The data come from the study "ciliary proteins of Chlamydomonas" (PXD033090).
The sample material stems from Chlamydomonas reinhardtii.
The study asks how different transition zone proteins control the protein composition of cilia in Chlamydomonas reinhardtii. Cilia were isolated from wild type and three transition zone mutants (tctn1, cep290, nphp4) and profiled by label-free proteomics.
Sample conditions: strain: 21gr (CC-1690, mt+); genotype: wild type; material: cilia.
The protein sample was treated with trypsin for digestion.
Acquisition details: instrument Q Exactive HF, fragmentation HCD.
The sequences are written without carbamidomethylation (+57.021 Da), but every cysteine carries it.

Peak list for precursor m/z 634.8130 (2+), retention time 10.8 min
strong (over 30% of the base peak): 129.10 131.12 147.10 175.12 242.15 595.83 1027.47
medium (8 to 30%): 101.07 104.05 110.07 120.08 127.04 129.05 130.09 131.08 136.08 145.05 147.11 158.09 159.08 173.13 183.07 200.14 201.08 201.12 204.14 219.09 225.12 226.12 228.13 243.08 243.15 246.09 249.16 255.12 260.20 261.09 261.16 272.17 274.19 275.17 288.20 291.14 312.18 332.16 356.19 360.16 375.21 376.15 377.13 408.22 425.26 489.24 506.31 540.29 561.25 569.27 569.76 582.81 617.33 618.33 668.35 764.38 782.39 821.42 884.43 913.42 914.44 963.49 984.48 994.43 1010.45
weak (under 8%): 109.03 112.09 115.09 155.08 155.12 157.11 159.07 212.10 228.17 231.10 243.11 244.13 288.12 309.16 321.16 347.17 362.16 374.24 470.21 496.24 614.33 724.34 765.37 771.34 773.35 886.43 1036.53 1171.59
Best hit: LQNMNQDLHR (prob. 99%)
PTMs: none
Formula: C51H85N19O17S
Monoisotopic mass: 1267.6092 Da
Error: +1.8 ppm
Matched intensity: 28%
Backbone bonds with an ion: 8 of 9
Organism: Chlamydomonas reinhardtii
Annotation: 1027.47 is y8, 175.12 is y1, 242.15 is b2, 782.39 is y6, 425.26 is y3, 225.12 is b2-NH3, 312.18 is y2, 110.07 is imm H, 356.19 is b3, 104.05 is imm M, 668.35 is y5, 1010.45 is y8-NH3, 540.29 is y4, 101.07 is imm Q, 158.09 is y1-NH3, 764.38 is y6-H2O, 765.37 is y6-NH3, 157.11 is y1-H2O, 470.21 is b4-NH3, 112.09 is imm R-NH3